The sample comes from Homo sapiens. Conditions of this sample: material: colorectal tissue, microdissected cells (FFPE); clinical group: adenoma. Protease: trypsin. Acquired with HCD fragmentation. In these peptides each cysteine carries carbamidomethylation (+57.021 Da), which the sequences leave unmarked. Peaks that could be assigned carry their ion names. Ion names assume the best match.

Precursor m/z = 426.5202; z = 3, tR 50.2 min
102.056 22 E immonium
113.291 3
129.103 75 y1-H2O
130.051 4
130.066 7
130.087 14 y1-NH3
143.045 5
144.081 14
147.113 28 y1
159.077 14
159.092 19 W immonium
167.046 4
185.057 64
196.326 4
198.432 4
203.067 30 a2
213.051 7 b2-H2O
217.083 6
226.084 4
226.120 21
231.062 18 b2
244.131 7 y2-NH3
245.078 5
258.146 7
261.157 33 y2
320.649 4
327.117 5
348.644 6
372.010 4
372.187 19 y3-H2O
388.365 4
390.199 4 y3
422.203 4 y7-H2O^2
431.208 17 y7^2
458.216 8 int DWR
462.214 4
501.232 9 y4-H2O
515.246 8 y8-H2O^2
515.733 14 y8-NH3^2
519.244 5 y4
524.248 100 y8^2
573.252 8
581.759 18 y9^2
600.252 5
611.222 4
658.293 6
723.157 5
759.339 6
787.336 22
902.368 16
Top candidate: N[Deamidated]DWRDAEENK, very high
PTMs: deamidation on N1
Chemical formula: C52H76N16O22
Calculated monoisotopic mass: 1276.5320 Da
Matched intensity: 63%
Source protein: Caldesmon (CALD1, Q05682)
Position in protein: 175-184
Protein's organism: Homo sapiens
Measured neutral mass: 1276.539 Da
Order taken from the database: R4-A6